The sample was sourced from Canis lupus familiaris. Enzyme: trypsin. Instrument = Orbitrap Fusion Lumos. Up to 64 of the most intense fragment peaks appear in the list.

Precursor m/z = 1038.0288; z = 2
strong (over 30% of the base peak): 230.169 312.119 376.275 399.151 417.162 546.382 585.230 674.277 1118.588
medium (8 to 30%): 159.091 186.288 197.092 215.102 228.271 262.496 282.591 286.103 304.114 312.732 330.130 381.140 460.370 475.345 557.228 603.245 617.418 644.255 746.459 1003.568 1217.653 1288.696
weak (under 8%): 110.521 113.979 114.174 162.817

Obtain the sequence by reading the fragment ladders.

Since the precursor at m/z 1038.0288 has charge 2+, its neutral mass is 2074.043 Da.

Series: y; read from: C-terminus; start: water plus a proton (19.018):
y1 376.275: +357.257 = K(+229.16)
y2 475.345: +99.070 = V
y3 546.382: +71.037 = A
y4 617.418: +71.036 = A
y5 746.459: +129.041 = E
y7 1003.568: +257.109 = a gap consistent with A + W, or E + Q
y8 1118.588: +115.020 = D
y9 1217.653: +99.065 = V
y10 1288.696: +71.043 = A
From the last y ion to the whole peptide (MH+): 786.35 = residues not identified by this step

b series, N-terminal residue first, counted from a proton (1.007):
b2 215.102: +214.095 = a gap consistent with D + V
b3 330.130: +115.028 = D
b4 417.162: +87.032 = S
b5 603.245: +186.083 = W
b6 674.277: +71.032 = A

Across the two ladders, b 674.277 to the complement of y 1288.696: 113.08 = L/I

These steps get as far as [214.095]DSWALAVD[257.109]EAAVK(+229.16), leaving the gaps open. Leu and Ile weigh the same, so both are written L.

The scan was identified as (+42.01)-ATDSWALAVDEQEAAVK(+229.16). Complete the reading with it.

214.095 = (+42.01)-AT (calculated 214.095)
257.109 = EQ (calculated 257.101)
Calculated mass 2074.042 Da; observed 2074.043 Da.

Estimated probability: 99%
Annotated peaks: imm W (159.09) | b2-H2O (197.09) | b2 (215.10) | intact tag (230.17) | TDS-H2O internal (286.10) | TDS internal (304.11) | b3-H2O (312.12) | b3 (330.13) | y1 (376.28) | b4-H2O (399.15) | b4 (417.16) | y2 (475.35) | y3 (546.38) | b5-H2O (585.23) | b5 (603.25) | y4 (617.42) | b6 (674.28) | y5 (746.46) | y7 (1003.57) | y8 (1118.59) | y9 (1217.65) | y10 (1288.70)